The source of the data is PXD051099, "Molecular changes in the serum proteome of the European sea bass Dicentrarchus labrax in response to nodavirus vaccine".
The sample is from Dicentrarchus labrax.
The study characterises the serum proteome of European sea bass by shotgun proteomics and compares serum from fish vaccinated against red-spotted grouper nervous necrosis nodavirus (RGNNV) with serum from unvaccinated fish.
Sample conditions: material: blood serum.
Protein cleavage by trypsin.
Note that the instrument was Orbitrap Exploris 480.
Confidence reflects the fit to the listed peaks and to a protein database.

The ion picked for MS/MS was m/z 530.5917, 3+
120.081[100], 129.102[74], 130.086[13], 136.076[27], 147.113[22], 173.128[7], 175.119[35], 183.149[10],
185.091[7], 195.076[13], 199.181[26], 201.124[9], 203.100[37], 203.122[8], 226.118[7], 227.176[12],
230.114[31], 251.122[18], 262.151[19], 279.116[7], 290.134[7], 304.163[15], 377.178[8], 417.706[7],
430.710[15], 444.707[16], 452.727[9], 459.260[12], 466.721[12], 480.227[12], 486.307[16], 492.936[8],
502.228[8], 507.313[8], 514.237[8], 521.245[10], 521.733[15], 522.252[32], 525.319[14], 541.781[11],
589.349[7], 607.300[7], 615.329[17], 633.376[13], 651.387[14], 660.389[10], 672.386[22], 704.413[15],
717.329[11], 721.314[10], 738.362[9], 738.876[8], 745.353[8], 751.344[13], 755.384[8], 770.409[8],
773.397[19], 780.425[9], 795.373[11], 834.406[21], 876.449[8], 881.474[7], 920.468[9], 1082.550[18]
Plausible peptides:
1) TQFMSNTEAFKASK (prob. 99%)
Mods: none; Chemical formula: C69H108N18O23S; Theoretical neutral mass: 1588.7555 Da; Bonds covered: 7 of 13; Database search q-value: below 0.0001; Protein's organism: Dicentrarchus labrax; Measured neutral mass: 1588.753 Da
Peaks accounted for: 147.11 is y1 +K, 651.39 is y6, 780.43 is y7 +E, 881.47 is y8 +T, 1082.55 is y10 +SN, 541.78 is y10(2+), 607.30 is y11(2+) +M, 230.11 is b2 +TQ, 129.10 is y1-H2O, 130.09 is y1-NH3, 633.38 is y6-H2O, 120.08 is immonium F